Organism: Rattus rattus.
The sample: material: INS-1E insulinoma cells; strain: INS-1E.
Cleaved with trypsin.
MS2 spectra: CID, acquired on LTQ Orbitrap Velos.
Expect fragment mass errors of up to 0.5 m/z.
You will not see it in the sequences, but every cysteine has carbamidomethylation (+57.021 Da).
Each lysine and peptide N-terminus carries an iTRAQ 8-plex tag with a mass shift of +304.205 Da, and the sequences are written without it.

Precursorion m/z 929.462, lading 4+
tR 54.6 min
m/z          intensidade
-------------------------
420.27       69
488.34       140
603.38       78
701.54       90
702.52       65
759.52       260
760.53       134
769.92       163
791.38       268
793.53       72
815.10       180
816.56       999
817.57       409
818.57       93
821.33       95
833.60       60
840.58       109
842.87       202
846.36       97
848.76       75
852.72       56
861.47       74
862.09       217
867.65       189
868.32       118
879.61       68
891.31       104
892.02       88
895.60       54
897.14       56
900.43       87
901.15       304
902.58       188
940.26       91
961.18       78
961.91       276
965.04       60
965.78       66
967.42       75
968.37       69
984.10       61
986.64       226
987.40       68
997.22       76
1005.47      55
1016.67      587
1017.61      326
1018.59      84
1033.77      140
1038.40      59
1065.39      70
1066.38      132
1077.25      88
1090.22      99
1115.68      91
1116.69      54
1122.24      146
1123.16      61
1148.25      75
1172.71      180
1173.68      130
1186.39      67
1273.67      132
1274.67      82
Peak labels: 488.34 (y4), 603.38 (y5 +D), 759.52 (y7 +GV), 816.56 (y8 +G), 1016.67 (y10 +SL), 1115.68 (y11 +V), 1172.71 (y12 +G), 793.53 (y16^2), 862.09 (y17^2 +H), 420.27 (b1 +D), 997.22 (b14^2), 1122.24 (b16^2 +HL), 1186.39 (b17^2 +Q), 791.38 (b17^3), 815.10 (b18^3 +A), 867.65 (b20^3 +TG), 760.53 (y7 13C), 817.57 (y8 13C), 1017.61 (y10 13C), 1116.69 (y11 13C), 1173.68 (y12 13C)
Interpretation: DM(ox)SISNTTM(ox)DEFRQHLQATGVSLGGVDLTVR (high, 99%)
Modifications: oxidation on M2 and oxidation on M9
Monoisotopic mass: 3713.8296 Da
Bonds covered: 13 of 30
From protein: Cullin-3 (Cul3, B5DF89)
Measured neutral mass: 3713.819 Da